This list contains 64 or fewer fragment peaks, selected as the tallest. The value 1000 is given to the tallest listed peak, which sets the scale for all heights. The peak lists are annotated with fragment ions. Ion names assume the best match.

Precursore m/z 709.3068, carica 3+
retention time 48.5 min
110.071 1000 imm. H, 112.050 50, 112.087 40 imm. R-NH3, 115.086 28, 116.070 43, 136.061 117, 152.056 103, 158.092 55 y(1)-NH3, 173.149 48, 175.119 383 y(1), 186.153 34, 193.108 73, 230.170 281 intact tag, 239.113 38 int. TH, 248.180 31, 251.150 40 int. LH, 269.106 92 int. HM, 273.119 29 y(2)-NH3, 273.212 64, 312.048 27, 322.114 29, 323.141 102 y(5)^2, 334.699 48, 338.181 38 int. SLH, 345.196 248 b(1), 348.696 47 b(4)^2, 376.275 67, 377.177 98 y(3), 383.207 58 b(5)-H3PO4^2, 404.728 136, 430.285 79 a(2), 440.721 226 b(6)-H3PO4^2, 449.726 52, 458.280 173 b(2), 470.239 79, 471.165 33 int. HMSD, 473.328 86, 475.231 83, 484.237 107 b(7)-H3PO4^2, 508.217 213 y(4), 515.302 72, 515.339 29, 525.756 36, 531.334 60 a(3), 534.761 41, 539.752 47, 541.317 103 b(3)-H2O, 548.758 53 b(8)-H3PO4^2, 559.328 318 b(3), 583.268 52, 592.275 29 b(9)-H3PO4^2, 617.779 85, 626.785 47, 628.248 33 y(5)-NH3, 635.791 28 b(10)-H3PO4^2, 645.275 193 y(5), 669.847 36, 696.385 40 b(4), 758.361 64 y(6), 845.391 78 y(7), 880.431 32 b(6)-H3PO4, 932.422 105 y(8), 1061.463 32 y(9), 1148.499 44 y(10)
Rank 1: [TMT6plex]-DLTHS[Phospho]DSESSLHMSDR
Probability: 99%
Monoisotopic mass: 2124.8986 Da | Error: -0.0 ppm | Explained intensity: 74% | Backbone bonds with an ion: 13 of 15 | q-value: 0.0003 | Source protein: Stromal interaction molecule 1 (STIM1, Q13586) | Residues: 515-530 | Observed mass: 2124.899 Da

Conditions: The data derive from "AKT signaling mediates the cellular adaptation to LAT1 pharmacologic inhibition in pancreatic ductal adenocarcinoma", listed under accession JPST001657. Source species: Homo sapiens. Digested with trypsin. The instrument was Q Exactive.